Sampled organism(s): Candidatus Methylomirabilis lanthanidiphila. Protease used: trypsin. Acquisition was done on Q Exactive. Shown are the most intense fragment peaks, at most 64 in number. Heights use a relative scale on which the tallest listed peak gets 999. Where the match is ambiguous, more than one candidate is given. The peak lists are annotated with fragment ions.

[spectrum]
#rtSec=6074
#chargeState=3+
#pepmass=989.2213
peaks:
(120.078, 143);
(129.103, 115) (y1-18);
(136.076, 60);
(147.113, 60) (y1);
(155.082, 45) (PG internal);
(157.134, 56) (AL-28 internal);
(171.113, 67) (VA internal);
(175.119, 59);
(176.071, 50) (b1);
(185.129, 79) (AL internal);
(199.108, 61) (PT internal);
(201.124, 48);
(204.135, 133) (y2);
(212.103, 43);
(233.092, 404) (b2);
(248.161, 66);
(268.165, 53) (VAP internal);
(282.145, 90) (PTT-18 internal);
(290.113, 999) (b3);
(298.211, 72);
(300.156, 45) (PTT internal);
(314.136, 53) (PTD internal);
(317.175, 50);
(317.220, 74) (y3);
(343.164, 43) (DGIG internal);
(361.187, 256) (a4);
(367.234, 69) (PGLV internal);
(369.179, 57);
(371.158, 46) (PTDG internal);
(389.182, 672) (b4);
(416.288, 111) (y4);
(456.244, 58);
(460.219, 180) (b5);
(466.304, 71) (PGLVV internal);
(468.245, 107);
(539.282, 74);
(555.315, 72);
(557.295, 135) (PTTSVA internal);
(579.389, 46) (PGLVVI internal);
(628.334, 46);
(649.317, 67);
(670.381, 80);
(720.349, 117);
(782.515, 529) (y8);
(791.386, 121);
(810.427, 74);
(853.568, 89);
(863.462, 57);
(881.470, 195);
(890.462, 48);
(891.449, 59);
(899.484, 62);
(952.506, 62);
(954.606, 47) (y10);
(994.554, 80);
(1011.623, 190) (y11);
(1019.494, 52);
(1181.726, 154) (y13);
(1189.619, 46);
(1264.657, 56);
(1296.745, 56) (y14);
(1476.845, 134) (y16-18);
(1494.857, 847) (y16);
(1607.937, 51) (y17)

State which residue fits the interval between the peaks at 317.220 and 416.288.
The residue mass of valine (V) is 99.068, which matches the gap of 99.068.

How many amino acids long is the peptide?
A total of 32 residues.

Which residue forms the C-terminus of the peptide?
K, lysine.

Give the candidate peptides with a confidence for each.
(fo)-FGGVAPTTSVALGTALPTDGIGTAPGLVVIGK
Match confidence: high, 90%

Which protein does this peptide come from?
IPTL-CTERM protein sorting domain-containing protein (MELA_00855, A0A564ZIL9), residues 174 to 205.

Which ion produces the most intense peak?
Peak m/z 290.113 -> b3: the first 3 residues (FGG), charge 1+.

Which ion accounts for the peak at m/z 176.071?
At m/z 176.071 the ion is b1, which denotes the first residue (F), charge 1+.